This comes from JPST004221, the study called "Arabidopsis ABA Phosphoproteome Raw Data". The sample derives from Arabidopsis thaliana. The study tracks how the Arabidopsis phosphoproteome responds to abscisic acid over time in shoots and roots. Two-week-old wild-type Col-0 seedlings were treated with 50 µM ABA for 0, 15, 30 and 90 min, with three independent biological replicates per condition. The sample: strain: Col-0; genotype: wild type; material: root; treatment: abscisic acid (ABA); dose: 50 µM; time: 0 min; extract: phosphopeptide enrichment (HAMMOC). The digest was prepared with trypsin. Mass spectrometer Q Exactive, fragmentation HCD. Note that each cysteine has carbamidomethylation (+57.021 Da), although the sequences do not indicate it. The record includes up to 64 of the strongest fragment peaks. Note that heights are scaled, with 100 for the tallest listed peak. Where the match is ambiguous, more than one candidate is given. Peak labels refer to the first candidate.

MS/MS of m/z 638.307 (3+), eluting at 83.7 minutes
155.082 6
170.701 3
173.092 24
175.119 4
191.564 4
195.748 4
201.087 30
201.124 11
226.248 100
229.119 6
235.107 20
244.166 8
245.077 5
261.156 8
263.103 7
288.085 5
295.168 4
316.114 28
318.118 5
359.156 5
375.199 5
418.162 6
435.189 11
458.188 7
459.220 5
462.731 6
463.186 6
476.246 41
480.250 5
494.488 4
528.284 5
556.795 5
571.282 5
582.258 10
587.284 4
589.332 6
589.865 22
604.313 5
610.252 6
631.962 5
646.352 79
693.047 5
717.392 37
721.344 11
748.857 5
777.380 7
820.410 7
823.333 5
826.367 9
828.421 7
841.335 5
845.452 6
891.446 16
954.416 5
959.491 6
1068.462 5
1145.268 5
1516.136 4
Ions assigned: 646.352 -> y6; 476.246 -> y4; 717.392 -> y7; 201.087 -> b2; 316.114 -> b3; 173.092 -> a2; 235.107 -> int. FS; 435.189 -> a4; 582.258 -> a5; 261.156 -> y2; 263.103 -> int. DF; 828.421 -> y8-NH3; 589.332 -> y5; 959.491 -> y9; 610.252 -> b5; 845.452 -> y8; 463.186 -> b4; 841.335 -> b8; 954.416 -> b9; 1068.462 -> b10; 556.795 -> y11-NH3++; 480.250 -> y9++; 375.199 -> y3; 528.284 -> y10-NH3++; 245.077 -> int. ED; 459.220 -> y4-NH3; 823.333 -> b8-H2O; 295.168 -> y5++
Peptide: AEDFFSSGLNQAGITNNK
Confidence: almost certain
Next best: none in contention
Mods: none
Elemental formula: C82H125N23O30
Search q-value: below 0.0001
Observed mass: 1911.899 Da
Order taken from the database: A1-E2, S6-G8, N17-K18